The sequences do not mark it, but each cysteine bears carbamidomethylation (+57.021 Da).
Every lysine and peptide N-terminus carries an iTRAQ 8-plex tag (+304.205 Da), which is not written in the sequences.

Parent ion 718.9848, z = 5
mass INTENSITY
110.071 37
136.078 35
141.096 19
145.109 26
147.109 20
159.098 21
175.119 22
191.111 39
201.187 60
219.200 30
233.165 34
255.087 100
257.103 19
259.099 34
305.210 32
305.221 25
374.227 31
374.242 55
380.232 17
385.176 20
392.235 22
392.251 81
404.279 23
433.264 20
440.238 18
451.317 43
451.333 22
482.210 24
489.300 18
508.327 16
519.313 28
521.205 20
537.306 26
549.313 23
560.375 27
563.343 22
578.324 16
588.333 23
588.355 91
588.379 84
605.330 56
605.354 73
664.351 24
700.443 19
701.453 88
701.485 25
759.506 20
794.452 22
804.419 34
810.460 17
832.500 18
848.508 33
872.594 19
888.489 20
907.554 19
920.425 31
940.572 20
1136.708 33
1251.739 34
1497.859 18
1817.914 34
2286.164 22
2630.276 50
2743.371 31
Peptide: SPVIFIGTGEHMDEFEVFDVKPFVSR
Match confidence: very high
Molecular formula: C152[13C]14H252N38[15N]2O46S
Monoisotopic mass: 3589.8741 Da
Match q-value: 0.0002
Source protein: Signal recognition particle 54 kDa protein (Ahy_B05g074560, A0A444YZJ2)
Protein positions: 268-293
Precursor neutral mass: 3589.888 Da
Residues whose order the peaks leave open: G7-E10, H11-E14, F15-E16, V17-F18, V20-K21, P22-S25
Annotated peaks:
588.36 → b3
701.45 → b4
392.25 → b1
605.33 → y5
374.24 → internal-IFI
2630.28 → y20
110.07 → Imm-H
1817.91 → b14
1251.74 → y8
1136.71 → y7
848.51 → b5
2743.37 → y21
560.38 → a3
175.12 → y1
2286.16 → y16
1497.86 → y10
489.30 → b2

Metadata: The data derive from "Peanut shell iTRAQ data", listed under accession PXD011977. Sample organism: Arachis hypogaea. The protein sample was treated with trypsin for digestion. Recorded on TripleTOF 5600.